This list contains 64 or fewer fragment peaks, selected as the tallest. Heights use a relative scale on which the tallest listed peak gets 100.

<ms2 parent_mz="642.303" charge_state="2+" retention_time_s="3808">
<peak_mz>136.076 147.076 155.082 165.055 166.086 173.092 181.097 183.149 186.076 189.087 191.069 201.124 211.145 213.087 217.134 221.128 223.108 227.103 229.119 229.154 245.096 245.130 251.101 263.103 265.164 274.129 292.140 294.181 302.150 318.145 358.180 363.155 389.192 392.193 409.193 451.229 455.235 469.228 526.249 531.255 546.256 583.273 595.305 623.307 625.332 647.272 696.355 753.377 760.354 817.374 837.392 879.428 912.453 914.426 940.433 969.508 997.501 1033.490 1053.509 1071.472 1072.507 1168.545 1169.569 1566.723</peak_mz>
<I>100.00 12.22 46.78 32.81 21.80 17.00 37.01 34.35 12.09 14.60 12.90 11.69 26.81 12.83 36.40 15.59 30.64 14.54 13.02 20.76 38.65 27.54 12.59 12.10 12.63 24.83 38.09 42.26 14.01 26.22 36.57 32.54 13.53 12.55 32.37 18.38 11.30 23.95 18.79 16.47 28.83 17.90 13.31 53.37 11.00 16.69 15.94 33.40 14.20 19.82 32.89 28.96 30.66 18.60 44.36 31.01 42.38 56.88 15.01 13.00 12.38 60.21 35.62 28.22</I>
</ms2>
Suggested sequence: GPHM(+15.99)AHLGPFFG
Probability: 99%
Calculated monoisotopic mass: 1282.5917 Da; Matched intensity: 22%; Backbone bonds with an ion: 7 of 11; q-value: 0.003; Protein match: Enamelin (ENAM, Q9NRM1); Species: Homo sapiens
Interpreted peaks: 155.082 b2; 223.108 y2; 274.129 b3-H2O; 292.140 b3; 409.193 b8++; 531.255 b10++; 583.273 b6-CH4SO; 647.272 b6; 696.355 b7-CH4SO; 753.377 b8-CH4SO; 760.354 b7; 817.374 b8; 914.426 b9; 997.501 b10-CH4SO

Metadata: The sample originates from Homo sapiens. Conditions of this sample: material: tooth enamel (archaeological remains). Digestion: none; peptides measured without protease treatment. Mass spectrometer: Q Exactive.